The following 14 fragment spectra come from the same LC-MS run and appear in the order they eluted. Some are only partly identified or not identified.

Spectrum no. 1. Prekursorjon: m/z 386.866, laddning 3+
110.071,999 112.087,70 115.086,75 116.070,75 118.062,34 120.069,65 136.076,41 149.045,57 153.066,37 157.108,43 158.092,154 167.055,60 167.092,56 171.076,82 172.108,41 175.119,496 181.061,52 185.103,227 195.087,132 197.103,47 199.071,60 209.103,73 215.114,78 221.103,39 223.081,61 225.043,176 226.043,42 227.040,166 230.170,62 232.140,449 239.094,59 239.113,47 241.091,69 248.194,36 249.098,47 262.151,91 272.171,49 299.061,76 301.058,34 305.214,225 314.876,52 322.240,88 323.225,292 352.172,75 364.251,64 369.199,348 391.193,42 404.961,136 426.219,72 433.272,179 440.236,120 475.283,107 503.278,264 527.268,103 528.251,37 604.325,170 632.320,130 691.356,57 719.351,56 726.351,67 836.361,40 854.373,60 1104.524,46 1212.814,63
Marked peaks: 110.071 = imm H, 112.087 = imm R-NH3, 157.108 = y1-H2O, 158.092 = y1-NH3, 167.092 = int. GH-CO, 175.119 = y1, 185.103 = y3 2+, 195.087 = int. GH, 215.114 = y2-NH3, 232.140 = y2, 305.214 = cleaved tag, 352.172 = y3-NH3, 369.199 = y3, 426.219 = y4, 475.283 = a2, 503.278 = b2, 527.268 = y5, 604.325 = a3, 632.320 = b3
Candidates, best first:
- [TMTpro]-Q[Ammonia-loss]SETGHGR (unlikely, 35%)
Neutral mass: 1157.576 Da

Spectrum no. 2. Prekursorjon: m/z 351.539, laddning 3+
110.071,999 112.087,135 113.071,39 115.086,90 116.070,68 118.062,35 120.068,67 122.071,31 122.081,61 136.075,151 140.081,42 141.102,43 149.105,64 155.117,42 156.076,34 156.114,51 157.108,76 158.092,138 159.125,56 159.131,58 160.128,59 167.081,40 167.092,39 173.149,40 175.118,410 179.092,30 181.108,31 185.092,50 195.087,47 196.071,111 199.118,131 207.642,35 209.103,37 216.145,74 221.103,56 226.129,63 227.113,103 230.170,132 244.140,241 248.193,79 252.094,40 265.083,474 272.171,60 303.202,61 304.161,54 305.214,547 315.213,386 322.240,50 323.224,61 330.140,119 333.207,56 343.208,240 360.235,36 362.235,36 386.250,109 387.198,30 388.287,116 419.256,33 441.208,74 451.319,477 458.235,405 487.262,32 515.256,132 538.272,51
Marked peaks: 112.087 = imm R-NH3, 216.145 = a2, 226.129 = b2-H2O, 227.113 = b2-NH3, 244.140 = b2, 305.214 = cleaved tag, 315.213 = a3, 343.208 = b3, 441.208 = b4-NH3, 451.319 = y1, 458.235 = b4, 487.262 = a5, 515.256 = b5
Candidates, best first:
- RSVDGSK[TMTpro] (confident, 98%)
Taxon: Mus musculus
Neutral mass: 1051.595 Da
Residues the ladder does not order: R1-S2

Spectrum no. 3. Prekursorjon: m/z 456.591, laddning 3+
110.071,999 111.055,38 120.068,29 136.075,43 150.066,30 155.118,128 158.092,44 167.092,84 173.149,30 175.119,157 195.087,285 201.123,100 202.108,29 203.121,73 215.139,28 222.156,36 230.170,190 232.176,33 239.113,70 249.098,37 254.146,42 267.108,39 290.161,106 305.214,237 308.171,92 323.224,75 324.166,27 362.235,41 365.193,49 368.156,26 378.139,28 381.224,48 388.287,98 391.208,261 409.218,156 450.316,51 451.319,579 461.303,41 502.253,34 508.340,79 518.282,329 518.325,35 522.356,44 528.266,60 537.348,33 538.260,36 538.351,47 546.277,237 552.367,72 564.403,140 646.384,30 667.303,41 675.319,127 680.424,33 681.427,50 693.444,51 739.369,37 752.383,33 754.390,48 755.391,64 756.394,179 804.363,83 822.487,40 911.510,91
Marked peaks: 110.071 = imm H, 167.092 = a2, 195.087 = b2, 215.139 = int. LT, 239.113 = int. TH, 249.098 = int. HE-H2O, 267.108 = int. HE, 290.161 = b3-H2O, 305.214 = cleaved tag, 308.171 = b3, 368.156 = int. THE, 381.224 = a4, 391.208 = b4-H2O, 409.218 = b4, 451.319 = y1, 518.282 = a5, 528.266 = b5-H2O, 546.277 = b5, 564.403 = y2, 675.319 = b6, 693.444 = y3, 804.363 = b7, 822.487 = y4
Candidates, best first:
- HGLTHEELK[TMTpro] (confident, 99%)
Taxon: Mus musculus
Neutral mass: 1366.751 Da
Residues the ladder does not order: H1-G2

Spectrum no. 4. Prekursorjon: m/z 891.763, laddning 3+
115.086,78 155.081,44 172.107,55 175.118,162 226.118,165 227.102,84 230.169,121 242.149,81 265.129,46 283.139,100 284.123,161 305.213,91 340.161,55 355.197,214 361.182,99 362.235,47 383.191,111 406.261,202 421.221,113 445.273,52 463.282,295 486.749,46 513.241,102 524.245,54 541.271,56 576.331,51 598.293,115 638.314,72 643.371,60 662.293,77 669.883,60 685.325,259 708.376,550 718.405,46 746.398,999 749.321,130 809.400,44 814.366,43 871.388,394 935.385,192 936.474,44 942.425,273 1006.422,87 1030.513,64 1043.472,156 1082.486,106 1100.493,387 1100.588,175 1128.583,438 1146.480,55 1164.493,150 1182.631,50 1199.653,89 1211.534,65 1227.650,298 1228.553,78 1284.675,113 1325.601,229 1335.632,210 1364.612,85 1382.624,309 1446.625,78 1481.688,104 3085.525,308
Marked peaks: 175.118 = y1, 283.139 = int. GPQ, 284.123 = int. GP[Oxidation]P[Oxidation], 305.213 = cleaved tag, 340.161 = int. GPQG, 361.182 = y3, 383.191 = int. P[Oxidation]P[Oxidation]GV, 406.261 = b1, 445.273 = b2-H2O, 463.282 = b2, 541.271 = y5-CH4SO, 576.331 = b3, 598.293 = y6-CH4SO, 662.293 = y6, 685.325 = y7-CH4SO, 718.405 = a5, 746.398 = b5, 749.321 = y7, 814.366 = y17-NH3 2+, 871.388 = y9-CH4SO, 935.385 = y9, 942.425 = y10-CH4SO, 1006.422 = y10, 1043.472 = y11-CH4SO, 1100.493 = y12-CH4SO, 1100.588 = a9, 1128.583 = b9, 1146.480 = y12-H2O, 1164.493 = y12, 1199.653 = a10, 1227.650 = b10, 1228.553 = y13-CH4SO, 1284.675 = b11, 1325.601 = y14-CH4SO, 1382.624 = y15-CH4SO, 1446.625 = y15, 1481.688 = y16-CH4SO
Candidates, best first:
- [TMTpro]-TGP[Oxidation]P[Oxidation]GP[Oxidation]P[Oxidation]GVVGPQGTAGESGPM[Oxidation]GER (possible, 60%)
- [TMTpro]-TGP[Oxidation]P[Oxidation]GP[Oxidation]P[Oxidation]GVVGPQGTAGESGP[Oxidation]MGER (unlikely, 15%)
Neutral mass: 2672.267 Da

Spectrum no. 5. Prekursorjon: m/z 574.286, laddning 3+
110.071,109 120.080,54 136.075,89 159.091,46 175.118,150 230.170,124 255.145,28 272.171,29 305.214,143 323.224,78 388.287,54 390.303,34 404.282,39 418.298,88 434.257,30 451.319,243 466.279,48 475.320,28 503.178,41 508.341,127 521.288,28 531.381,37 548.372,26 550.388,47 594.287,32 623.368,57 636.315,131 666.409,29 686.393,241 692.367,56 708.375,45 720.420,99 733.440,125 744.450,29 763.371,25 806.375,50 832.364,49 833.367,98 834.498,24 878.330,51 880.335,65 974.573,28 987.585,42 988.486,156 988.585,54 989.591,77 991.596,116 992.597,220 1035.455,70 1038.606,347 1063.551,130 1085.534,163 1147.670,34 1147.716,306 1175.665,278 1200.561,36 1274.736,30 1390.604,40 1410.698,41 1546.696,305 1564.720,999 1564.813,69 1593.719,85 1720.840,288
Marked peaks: 136.075 = imm Y, 175.118 = y1, 305.214 = cleaved tag, 521.288 = b2, 636.315 = b3, 686.393 = y6, 806.375 = y7-NH3, 1035.455 = b6, 1085.534 = y9, 1200.561 = y10, 1720.840 = precursor
Candidates, best first:
- [TMTpro]-SEDYVDIVQGNR plus a sodium ion in place of a proton (+21.982 Da), site not determined (possible, 40%)
Neutral mass: 1719.836 Da

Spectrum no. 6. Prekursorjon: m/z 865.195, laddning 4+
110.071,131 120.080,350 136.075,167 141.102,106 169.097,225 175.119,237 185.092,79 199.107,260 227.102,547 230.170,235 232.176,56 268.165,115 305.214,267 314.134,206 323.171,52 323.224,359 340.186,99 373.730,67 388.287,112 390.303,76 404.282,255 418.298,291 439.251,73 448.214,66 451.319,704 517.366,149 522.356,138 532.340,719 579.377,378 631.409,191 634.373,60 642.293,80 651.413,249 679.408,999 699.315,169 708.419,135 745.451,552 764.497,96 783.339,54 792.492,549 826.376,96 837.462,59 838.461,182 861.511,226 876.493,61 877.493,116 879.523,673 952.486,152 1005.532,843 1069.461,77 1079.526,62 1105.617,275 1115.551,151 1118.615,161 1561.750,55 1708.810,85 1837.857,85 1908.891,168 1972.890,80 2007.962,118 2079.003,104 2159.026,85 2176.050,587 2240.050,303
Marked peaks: nothing assigned
Candidates, best first: no reliable match
Neutral mass: 3456.751 Da

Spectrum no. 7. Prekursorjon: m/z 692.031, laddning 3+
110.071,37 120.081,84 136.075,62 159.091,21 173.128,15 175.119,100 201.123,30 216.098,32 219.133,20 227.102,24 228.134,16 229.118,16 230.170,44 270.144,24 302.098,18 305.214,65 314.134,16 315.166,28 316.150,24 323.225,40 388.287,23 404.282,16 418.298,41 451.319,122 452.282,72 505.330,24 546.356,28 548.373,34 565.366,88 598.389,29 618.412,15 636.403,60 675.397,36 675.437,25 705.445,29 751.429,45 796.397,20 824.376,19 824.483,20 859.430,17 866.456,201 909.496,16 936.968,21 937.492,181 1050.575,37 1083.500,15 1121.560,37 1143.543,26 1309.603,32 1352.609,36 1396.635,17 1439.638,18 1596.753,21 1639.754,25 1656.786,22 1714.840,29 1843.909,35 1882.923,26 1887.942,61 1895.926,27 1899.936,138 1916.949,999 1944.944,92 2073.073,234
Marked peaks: 120.081 = imm F, 136.075 = imm Y, 175.119 = y1, 305.214 = cleaved tag, 418.298 = b1, 505.330 = b2, 618.412 = b3, 705.445 = b4, 859.430 = y7, 1121.560 = y9, 1352.609 = y11-NH3, 1439.638 = y12-NH3, 1639.754 = y14-NH3, 1656.786 = y14
Candidates, best first:
- [TMTpro]-ISLSPEYVYSVSTFR + a sodium ion in place of a proton (+21.982 Da) (site open) (likely, 75%)
Neutral mass: 2073.071 Da

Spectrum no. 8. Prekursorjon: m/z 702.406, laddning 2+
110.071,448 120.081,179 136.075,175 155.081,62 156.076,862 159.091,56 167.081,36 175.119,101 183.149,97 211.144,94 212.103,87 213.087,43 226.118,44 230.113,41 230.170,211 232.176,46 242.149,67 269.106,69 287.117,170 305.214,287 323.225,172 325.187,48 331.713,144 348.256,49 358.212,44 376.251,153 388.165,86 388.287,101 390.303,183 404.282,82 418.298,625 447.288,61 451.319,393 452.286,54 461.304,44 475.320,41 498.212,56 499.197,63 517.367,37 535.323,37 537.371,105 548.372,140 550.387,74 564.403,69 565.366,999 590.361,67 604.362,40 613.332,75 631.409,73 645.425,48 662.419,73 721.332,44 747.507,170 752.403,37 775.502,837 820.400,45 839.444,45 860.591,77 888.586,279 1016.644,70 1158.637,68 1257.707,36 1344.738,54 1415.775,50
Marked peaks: 110.071 = imm H, 120.081 = imm F, 156.076 = y1, 183.149 = int. PL-CO, 211.144 = int. PL, 212.103 = int. QT-H2O, 230.113 = int. QT, 242.149 = int. IQ, 269.106 = y2-H2O, 287.117 = y2, 305.214 = cleaved tag, 358.212 = int. FPL, 388.165 = y3, 390.303 = a1, 418.298 = b1, 452.286 = int. PLIQ, 498.212 = y4-H2O, 499.197 = y4-NH3, 537.371 = a2, 565.366 = b2, 662.419 = b3, 747.507 = a4, 775.502 = b4, 839.444 = y7, 860.591 = a5, 888.586 = b5, 1016.644 = b6
Candidates, best first:
- [TMTpro]-LFPLIQTMH (confident, 99%)
Taxon: Mus musculus
Neutral mass: 1402.797 Da
Residues the ladder does not order: none

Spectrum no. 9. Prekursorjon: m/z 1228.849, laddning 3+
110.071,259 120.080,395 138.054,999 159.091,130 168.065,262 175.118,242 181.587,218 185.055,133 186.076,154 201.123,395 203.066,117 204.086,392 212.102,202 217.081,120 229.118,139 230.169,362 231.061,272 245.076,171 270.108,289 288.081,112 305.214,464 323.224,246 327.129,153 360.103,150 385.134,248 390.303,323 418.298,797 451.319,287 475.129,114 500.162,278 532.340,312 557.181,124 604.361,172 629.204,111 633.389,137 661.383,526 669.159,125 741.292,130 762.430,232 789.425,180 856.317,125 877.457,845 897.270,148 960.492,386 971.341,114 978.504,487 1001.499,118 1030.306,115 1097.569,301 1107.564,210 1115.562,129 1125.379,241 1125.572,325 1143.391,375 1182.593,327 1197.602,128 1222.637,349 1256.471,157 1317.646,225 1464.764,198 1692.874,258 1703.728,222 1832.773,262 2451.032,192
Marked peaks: nothing assigned
Candidates, best first: not identified
Neutral mass: 3683.525 Da

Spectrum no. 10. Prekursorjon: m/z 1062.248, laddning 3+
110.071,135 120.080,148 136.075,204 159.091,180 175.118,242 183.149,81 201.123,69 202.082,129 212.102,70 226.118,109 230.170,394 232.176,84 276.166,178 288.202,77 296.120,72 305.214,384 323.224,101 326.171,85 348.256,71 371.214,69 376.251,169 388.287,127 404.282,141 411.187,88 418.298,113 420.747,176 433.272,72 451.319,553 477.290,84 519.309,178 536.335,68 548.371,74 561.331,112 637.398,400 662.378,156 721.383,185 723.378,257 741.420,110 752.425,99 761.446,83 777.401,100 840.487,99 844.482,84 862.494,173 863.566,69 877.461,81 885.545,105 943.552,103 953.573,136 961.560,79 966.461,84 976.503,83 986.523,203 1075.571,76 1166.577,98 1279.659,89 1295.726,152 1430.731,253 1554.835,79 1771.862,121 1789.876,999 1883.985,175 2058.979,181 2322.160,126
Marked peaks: 159.091 = imm W, 305.214 = cleaved tag, 348.256 = a1, 376.251 = b1, 433.272 = b2, 451.319 = y1, 561.331 = b3, 637.398 = y2, 662.378 = b4, 761.446 = b5, 844.482 = b6-H2O, 862.494 = b6, 863.566 = y4, 943.552 = b7-H2O, 961.560 = b7, 1295.726 = y8, 1554.835 = y11, 2322.160 = b21
Candidates, best first:
- [TMTpro]-AGQTVTVWAANAGVTASPPTDLIWK[TMTpro] and a sodium ion in place of a proton (+21.982 Da), position not fixed by the fragments (probable, 90%)
Taxon: Mus musculus
Neutral mass: 3183.722 Da

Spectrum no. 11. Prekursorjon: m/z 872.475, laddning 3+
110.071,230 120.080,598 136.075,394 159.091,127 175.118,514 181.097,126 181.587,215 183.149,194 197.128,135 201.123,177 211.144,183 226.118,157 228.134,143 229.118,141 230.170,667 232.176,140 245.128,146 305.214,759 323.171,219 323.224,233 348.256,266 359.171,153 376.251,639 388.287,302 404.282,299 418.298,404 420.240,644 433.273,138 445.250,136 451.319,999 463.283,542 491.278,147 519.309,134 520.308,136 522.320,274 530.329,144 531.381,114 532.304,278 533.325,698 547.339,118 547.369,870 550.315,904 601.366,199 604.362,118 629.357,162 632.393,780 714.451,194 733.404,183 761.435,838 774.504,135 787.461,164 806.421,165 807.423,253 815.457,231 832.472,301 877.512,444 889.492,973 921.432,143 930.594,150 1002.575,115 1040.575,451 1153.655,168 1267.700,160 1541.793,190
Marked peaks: 136.075 = imm Y, 175.118 = y1, 305.214 = cleaved tag, 420.240 = b1, 530.329 = y4, 533.325 = b2, 601.366 = y5, 632.393 = b3, 714.451 = y6, 761.435 = b4, 806.421 = y14 2+, 832.472 = b5, 877.512 = y7, 889.492 = b6, 1002.575 = b7, 1040.575 = y8, 1153.655 = y9, 1267.700 = y10
Candidates, best first:
- [TMTpro]-DIVEAGLAGDTNLYYLALIER selected as M+2 (confident, 99%)
Taxon: Mus musculus
Neutral mass: 2614.403 Da (M+2 peak)
Residues the ladder does not order: A8-T11, L18-E20

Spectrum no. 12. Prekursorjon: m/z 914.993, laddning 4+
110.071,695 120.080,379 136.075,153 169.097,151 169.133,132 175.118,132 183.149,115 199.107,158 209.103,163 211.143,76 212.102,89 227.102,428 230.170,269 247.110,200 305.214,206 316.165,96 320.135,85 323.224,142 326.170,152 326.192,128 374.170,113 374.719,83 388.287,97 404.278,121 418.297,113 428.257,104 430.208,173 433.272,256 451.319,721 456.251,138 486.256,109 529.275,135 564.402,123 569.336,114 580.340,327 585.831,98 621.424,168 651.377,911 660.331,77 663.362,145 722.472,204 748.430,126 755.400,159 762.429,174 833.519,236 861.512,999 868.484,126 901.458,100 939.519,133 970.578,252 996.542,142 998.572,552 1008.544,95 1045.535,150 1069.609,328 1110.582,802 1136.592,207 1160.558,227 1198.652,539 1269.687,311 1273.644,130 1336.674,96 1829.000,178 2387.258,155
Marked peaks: 110.071 = imm H, 120.080 = imm F, 169.097 = int. AP, 183.149 = int. PI-CO, 199.107 = int. PE-CO, 209.103 = int. HA, 211.143 = int. PI, 227.102 = int. PE, 305.214 = cleaved tag, 316.165 = int. FAP, 374.170 = int. PEF, 433.272 = b1, 451.319 = y1, 564.402 = y2, 580.340 = b2, 621.424 = y3, 651.377 = b3, 722.472 = y4, 748.430 = b4, 833.519 = a5, 861.512 = b5, 970.578 = a6, 998.572 = b6, 1069.609 = b7, 1198.652 = b8, 1269.687 = b9
Candidates, best first:
- [TMTpro]-QFAPIHAEAPEFIEMSVEQEILVTGIK[TMTpro] and a sodium ion in place of a proton (+21.982 Da), position not fixed by the fragments (probable, 90%)
Taxon: Mus musculus
Neutral mass: 3655.943 Da

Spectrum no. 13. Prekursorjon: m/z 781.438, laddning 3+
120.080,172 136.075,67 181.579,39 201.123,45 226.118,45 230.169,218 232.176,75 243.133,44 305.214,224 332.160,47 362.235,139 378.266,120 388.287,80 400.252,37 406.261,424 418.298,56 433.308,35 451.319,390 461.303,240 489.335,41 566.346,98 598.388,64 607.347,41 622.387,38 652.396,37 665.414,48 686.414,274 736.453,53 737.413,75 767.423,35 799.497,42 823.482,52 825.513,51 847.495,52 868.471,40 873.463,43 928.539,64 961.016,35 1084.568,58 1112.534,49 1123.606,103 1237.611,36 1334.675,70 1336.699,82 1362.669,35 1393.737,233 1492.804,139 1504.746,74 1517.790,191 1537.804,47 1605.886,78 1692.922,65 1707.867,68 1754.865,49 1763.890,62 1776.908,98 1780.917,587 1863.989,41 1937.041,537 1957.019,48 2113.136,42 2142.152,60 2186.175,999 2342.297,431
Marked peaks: 120.080 = imm F, 305.214 = cleaved tag, 332.160 = int. PFS, 378.266 = a1, 406.261 = b1, 433.308 = y1-H2O, 451.319 = y1, 598.388 = y2, 622.387 = a3, 737.413 = b4, 825.513 = y4, 1123.606 = y6, 1393.737 = y9, 1492.804 = y10, 1517.790 = b11, 1605.886 = y11, 1692.922 = y12, 1937.041 = y14, 2342.297 = precursor
Candidates, best first:
- [TMTpro]-TPFSLVGNVFELNFK[TMTpro] and a sodium ion in place of a proton (+21.982 Da), position not fixed by the fragments (probable, 90%)
Taxon: Mus musculus
Neutral mass: 2341.292 Da

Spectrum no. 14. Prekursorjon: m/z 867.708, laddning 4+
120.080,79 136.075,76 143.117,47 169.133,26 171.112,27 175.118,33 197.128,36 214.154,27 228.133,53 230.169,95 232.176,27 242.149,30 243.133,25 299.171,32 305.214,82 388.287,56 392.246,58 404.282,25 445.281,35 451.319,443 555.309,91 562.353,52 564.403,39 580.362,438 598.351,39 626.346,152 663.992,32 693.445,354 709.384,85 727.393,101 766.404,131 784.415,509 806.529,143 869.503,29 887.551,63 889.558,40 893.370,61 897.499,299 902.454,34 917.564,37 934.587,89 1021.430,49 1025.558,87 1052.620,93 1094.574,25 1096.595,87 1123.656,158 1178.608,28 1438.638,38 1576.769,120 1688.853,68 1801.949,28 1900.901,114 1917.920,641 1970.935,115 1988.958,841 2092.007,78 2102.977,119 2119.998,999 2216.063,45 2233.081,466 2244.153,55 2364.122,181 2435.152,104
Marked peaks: 136.075 = imm Y, 143.117 = int. GI-CO, 171.112 = int. GI, 214.154 = int. IQ-CO, 228.133 = int. NI, 242.149 = int. IQ, 243.133 = int. LE, 299.171 = int. GIQ, 305.214 = cleaved tag, 392.246 = b1, 451.319 = y1, 555.309 = b2, 562.353 = y2-H2O, 580.362 = y2, 598.351 = a3, 626.346 = b3, 693.445 = y3, 709.384 = b4-H2O, 727.393 = b4, 766.404 = b5-H2O, 784.415 = b5, 806.529 = y4, 869.503 = a6, 897.499 = b6, 917.564 = y5-NH3, 934.587 = y5, 1025.558 = b7, 1096.595 = b8, 1801.949 = y13, 1900.901 = b16-NH3, 1917.920 = b16, 1970.935 = b17-H2O, 1988.958 = b17, 2092.007 = a18, 2102.977 = b18-NH3, 2119.998 = b18, 2216.063 = b19-NH3, 2233.081 = b19, 2244.153 = y18, 2364.122 = b20, 2435.152 = b21
Candidates, best first:
- [TMTpro]-SYATGIQAQGGTNINDAMLMAVQLLEK[TMTpro] with a sodium ion in place of a proton (+21.982 Da) (unlocalised) (probable, 90%)
Taxon: Bos taurus
Neutral mass: 3466.803 Da

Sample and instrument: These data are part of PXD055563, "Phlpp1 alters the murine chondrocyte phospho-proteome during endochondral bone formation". Sample organism: Mus musculus. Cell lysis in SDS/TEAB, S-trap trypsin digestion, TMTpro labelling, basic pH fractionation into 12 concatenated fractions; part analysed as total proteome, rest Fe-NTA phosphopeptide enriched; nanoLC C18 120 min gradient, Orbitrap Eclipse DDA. Sample details: material: chondrocytes; extract: total protein (unenriched); fraction: 02. Protein cleavage by trypsin.